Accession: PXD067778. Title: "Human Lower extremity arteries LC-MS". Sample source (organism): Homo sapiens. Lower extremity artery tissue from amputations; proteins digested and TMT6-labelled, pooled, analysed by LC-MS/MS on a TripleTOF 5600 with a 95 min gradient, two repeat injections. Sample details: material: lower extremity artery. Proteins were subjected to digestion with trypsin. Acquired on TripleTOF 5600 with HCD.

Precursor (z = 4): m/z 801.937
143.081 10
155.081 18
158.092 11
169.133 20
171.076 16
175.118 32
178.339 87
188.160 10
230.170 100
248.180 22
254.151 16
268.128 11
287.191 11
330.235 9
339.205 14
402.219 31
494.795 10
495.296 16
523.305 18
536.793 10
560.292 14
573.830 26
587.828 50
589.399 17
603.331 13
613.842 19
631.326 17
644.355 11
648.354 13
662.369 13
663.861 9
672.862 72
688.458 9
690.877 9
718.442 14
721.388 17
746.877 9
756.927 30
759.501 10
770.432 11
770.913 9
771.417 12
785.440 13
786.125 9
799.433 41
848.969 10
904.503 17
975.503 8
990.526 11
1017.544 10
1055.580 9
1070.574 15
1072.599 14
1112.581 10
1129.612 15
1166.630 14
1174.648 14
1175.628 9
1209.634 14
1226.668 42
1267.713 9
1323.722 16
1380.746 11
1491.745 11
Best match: (+229.16)-GDTGAK(+229.16)GEP(+15.99)GPVGVQGPPGPAGEEGK(+229.16)R (fairly confident)
Modified residues: a TMT 6/10/11-plex tag on the N-terminus, a TMT 6/10/11-plex tag on K6, oxidation on P9 and a TMT 6/10/11-plex tag on K26
Calculated monoisotopic mass: 3203.7143 Da
Share of listed intensity explained: 64%
Protein's organism: Homo sapiens
Precursor neutral mass: 3203.719 Da
Annotation: 230.170 [tag ion], 672.862 [b10++], 587.828 [b8++], 1226.668 [y10], 799.433 [b13++], 175.118 [y1], 402.219 [b2], 613.842 [y10++], 523.305 [b7++], 155.081 [internal GP], 631.326 [b5], 589.399 [y3], 721.388 [b11++], 904.503 [y6], 254.151 [internal GPV], 171.076 [internal P(+15.99)G], 1323.722 [y11], 1129.612 [y9], 560.292 [b4], 1174.648 [b8], 1209.634 [y10-NH3], 1072.599 [y8], 718.442 [y4], 603.331 [a5], 662.369 [y11++], 1380.746 [y12], 268.128 [internal P(+15.99)GP], 644.355 [b9++], 287.191 [b1], 158.092 [y1-NH3], 143.081 [internal P(+15.99)G-CO], 494.795 [b6++], 848.969 [b14++], 1112.581 [y9-NH3], 690.877 [y12++], 663.861 [b10-H2O++]